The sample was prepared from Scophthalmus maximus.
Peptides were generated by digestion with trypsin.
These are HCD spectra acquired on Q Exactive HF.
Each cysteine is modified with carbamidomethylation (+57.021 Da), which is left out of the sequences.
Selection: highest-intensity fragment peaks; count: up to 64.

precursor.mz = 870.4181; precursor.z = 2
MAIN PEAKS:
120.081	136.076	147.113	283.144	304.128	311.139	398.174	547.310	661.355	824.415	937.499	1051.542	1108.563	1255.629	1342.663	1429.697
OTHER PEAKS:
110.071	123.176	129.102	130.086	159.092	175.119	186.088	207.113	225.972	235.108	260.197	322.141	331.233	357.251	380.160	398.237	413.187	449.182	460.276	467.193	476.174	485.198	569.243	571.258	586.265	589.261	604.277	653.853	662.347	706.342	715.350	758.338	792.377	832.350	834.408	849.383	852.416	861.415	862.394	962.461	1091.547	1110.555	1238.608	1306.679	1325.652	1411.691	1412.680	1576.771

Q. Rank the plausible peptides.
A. YFSSFGNLYNSEAIK
Match confidence: 0.99

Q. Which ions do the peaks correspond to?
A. 120.081: imm(F), 129.102: y1-H2O, 130.086: y1-NH3, 136.076: imm(Y), 147.113: y1, 207.113: int. FS-CO, 235.108: int. FS, 260.197: y2, 283.144: a2, 304.128: int. FSS-H2O, 311.139: b2, 322.141: int. FSS, 331.233: y3, 380.160: b3-H2O, 398.174: b3, 460.276: y4, 467.193: b4-H2O, 485.198: b4, 547.310: y5, 661.355: y6, 706.342: y13-H2O++, 715.350: y13++, 824.415: y7, 861.415: parent-H2O++, 937.499: y8, 1051.542: y9, 1108.563: y10, 1238.608: y11-NH3, 1255.629: y11, 1342.663: y12, 1411.691: y13-H2O, 1412.680: y13-NH3, 1429.697: y13, 1576.771: y14

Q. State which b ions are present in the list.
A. b2, b3 and b4.